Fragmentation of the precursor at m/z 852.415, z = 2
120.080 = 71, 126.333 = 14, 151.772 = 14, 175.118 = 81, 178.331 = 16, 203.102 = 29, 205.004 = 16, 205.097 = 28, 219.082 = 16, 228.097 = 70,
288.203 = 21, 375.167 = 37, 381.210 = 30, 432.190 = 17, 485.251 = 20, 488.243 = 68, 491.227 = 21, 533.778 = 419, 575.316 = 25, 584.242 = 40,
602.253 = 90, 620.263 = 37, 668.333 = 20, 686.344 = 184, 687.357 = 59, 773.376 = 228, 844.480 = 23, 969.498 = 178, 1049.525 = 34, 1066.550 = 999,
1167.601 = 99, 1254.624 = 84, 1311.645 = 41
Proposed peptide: FGSTGSTPPVSPTPSER - confident
Formula: C73H114N20O27
Intensity explained: 86%
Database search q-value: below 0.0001
From protein: Myocardin-related transcription factor A (Mrtfa, Q8K4J6)
Taxon: Mus musculus
Order taken from the database: F1-G2, S3-T4, P9-V10, P12-T13, P14-E16
Peak identities:
immonium F 120.080
y1 175.118
b2 205.097
b4-H2O 375.167
PPVS internal 381.210
b5-H2O 432.190
y9^2+ 485.251
y4 488.243
y10^2+ 533.778
b7-H2O 620.263
y6-H2O 668.333
y6 686.344
y7 773.376
y9 969.498
y10-NH3 1049.525
y10 1066.550
y11 1167.601
y12 1254.624
y13 1311.645

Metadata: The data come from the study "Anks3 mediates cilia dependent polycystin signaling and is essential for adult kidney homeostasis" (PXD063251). The sample was sourced from Mus musculus. Experimental condition: strain: Pkd1 flox/flox; Pax8rtTA; TetOCre; material: primary kidney cell culture; extract: anti-Anks3 immunoprecipitate, 75 kDa gel band. The enzyme used for digestion was trypsin. MS used: Q Exactive Plus.